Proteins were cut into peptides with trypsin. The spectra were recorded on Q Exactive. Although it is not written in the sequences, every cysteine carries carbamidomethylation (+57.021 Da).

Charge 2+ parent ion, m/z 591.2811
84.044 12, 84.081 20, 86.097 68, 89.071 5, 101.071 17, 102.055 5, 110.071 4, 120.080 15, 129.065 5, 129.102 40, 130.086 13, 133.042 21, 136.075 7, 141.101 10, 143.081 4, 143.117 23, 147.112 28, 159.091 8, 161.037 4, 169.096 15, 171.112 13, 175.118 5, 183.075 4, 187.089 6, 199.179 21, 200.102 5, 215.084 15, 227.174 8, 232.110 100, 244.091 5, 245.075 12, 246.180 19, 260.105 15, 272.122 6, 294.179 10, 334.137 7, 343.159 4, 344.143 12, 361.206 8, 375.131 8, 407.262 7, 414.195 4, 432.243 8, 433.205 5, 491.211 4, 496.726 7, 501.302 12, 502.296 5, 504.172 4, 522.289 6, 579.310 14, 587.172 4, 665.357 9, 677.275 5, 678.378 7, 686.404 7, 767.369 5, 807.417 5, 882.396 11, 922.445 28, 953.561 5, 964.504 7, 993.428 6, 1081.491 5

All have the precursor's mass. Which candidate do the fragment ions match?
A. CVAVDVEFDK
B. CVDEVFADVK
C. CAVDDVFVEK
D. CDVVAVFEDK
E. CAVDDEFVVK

B - CVDEVFADVK. Matched b and y ions: 3 for A, 11 for B, 2 for C, 3 for D and 2 for E.

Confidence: 99%
Fragment annotation:
* 84.044 = imm(E-H2O)
* 84.081 = imm(K-NH3)
* 102.055 = imm(E)
* 120.080 = imm(F)
* 129.102 = y1-H2O
* 130.086 = y1-NH3
* 133.042 = a1
* 147.112 = y1
* 232.110 = a2
* 246.180 = y2
* 260.105 = b2
* 334.137 = FAD internal
* 344.143 = VDE internal
* 361.206 = y3
* 375.131 = b3
* 432.243 = y4
* 433.205 = VFAD internal
* 491.211 = DEVF internal
* 504.172 = b4
* 579.310 = y5
* 678.378 = y6
* 807.417 = y7
* 922.445 = y8